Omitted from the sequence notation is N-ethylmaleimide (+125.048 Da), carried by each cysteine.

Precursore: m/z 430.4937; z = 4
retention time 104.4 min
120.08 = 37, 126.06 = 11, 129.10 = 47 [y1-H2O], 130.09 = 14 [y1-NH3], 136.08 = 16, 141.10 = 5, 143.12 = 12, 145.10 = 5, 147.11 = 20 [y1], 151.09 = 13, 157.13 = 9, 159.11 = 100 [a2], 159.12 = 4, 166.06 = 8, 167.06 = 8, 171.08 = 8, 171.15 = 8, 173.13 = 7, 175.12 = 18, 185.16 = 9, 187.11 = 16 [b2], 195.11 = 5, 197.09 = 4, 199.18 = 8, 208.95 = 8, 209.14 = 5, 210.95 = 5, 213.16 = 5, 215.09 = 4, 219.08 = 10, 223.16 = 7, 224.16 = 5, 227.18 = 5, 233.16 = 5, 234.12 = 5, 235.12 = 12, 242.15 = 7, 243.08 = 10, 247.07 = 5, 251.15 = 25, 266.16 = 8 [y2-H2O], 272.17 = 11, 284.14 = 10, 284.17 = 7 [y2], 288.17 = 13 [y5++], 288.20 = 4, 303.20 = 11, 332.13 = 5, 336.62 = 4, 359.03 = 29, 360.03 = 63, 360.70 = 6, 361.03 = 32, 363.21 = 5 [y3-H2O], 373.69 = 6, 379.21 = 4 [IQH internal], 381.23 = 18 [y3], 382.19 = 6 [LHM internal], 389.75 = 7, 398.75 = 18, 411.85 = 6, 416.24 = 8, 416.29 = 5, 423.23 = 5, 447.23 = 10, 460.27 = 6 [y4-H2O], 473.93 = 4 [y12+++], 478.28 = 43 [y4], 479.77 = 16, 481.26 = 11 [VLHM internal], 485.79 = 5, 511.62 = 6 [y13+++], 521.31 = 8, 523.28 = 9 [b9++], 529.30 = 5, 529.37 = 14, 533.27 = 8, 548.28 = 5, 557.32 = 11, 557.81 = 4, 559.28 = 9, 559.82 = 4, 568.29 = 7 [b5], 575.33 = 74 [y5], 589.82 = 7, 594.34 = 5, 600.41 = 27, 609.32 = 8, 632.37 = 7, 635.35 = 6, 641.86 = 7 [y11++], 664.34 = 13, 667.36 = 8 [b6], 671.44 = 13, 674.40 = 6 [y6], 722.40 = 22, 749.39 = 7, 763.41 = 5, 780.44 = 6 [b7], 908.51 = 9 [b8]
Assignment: SVLHMVIQHVPPPHK, 99%
Modifications: none
Precursor mass error: +0.4 ppm
Matched intensity: 37%
Cleavages seen: 13 of 14
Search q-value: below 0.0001
Residues the ladder does not order: S1-V2

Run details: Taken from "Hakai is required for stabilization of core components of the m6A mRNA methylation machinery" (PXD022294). Sample from Drosophila melanogaster. Sample conditions: strain: S2R+; material: cells; genotype: control knockdown (lacZ dsRNA). Proteolytic enzyme: trypsin. Instrument = Q Exactive Plus; fragmentation = HCD.